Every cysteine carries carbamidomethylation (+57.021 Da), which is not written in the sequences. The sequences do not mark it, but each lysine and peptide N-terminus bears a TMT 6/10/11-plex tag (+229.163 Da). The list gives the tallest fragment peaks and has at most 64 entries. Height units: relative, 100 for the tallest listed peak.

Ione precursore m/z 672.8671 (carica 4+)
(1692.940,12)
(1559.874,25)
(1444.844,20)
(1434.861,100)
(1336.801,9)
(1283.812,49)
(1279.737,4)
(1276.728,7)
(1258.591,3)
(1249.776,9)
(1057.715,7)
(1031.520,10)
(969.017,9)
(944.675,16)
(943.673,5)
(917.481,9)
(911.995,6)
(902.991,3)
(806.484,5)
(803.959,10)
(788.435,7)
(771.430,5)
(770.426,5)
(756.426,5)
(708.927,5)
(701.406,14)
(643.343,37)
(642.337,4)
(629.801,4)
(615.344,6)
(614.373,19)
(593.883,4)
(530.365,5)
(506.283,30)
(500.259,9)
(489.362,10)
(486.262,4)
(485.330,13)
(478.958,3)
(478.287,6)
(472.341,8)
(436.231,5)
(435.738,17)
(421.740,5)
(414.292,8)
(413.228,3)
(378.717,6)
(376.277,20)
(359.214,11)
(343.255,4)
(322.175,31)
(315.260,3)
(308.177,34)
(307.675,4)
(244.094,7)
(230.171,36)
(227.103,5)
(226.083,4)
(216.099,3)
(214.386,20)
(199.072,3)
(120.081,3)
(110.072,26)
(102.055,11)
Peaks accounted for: 102.055 is Imm-E, 230.171 is cleaved tag, 315.260 is a1, 343.255 is b1, 376.277 is y1, 414.292 is b2, 472.341 is y4²⁺, 485.330 is b3, 489.362 is y2, 593.883 is y6²⁺, 614.373 is b4, 701.406 is b5, 770.426 is b6-H2O, 771.430 is y9-NH3²⁺, 788.435 is b6, 917.481 is b7, 943.673 is y4, 1031.520 is b8, 1057.715 is y5, 1283.812 is y7
Call: IAAESSENVDCPENPKIK
How sure: 0.99
PTMs: only the fixed ones | Precursor error: -0.6 ppm | Explained intensity: 31% | Bonds covered: 14 of 17 | Source protein: Leucine-rich repeat flightless-interacting protein 1 (LRRFIP1, Q32MZ4) | Residues: 634-651 | Organism: Homo sapiens | Order not fixed by the main ion series: V9-C11, P15-K16

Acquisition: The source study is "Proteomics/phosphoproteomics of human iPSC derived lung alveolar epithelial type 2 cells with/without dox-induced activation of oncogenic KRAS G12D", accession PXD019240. Species: Homo sapiens. Conditions of this sample: strain: iPSC line with NKX2-1 GFP and SFTPC tdTomato reporters; material: iPSC-derived alveolar epithelial type 2 cells; genotype: doxycycline-inducible KRAS G12D in AAVS1; extract: whole proteome; tmt mix: doxycycline vs vehicle. Proteolysis was carried out with trypsin. Measured on Q Exactive HF-X. Multiply charged fragments may be listed at their singly charged m/z, since the data were charge-deconvoluted.